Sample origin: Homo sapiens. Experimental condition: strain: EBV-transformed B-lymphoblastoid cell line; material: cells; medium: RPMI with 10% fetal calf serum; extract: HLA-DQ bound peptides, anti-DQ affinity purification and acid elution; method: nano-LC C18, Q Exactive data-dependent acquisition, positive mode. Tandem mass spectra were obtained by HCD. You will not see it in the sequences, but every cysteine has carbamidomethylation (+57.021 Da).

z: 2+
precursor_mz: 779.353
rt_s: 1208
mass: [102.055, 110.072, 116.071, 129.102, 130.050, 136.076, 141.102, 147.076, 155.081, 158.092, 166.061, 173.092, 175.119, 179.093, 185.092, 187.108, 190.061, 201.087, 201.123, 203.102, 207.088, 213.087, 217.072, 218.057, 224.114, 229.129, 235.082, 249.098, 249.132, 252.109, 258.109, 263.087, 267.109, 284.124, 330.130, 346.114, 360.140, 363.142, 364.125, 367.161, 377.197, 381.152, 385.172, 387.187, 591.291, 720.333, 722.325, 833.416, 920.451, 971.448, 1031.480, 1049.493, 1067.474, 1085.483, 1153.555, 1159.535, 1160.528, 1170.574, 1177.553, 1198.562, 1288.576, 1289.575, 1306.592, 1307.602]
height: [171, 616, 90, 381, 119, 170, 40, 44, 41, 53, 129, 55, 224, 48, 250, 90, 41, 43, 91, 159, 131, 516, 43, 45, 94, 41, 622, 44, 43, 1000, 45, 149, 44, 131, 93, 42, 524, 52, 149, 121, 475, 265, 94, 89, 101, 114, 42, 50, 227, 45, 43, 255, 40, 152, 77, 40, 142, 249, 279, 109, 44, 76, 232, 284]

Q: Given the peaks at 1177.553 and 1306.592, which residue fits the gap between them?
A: Measured gap 129.039 versus residue mass 129.043: a match to glutamate (E).

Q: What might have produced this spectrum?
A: NHEQESLEVDMAR
How sure: 99%
Other possibilities: none in contention

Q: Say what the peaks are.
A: b2 at 252.109, b2-NH3 at 235.082, imm H at 110.072, y3 at 377.197, y11 isotope at 1307.602, y10 at 1177.553, b3 at 381.152, y9 at 1049.493, y11 at 1306.592, y8 at 920.451, y1 at 175.119, imm E at 102.055, b3-NH3 at 364.125, y10-NH3 at 1160.528, y6 at 720.333, y5 at 591.291, a2 at 224.114, internal SL at 201.123, y11-NH3 at 1289.575, y1-NH3 at 158.092, b6^2 at 363.142, y7 at 833.416, internal EQ at 258.109, internal HE at 267.109, y11-H2O at 1288.576, internal HE-H2O at 249.098, y9-H2O at 1031.480, y12^2 at 722.325, y2-NH3 at 229.129, y10-H2O at 1159.535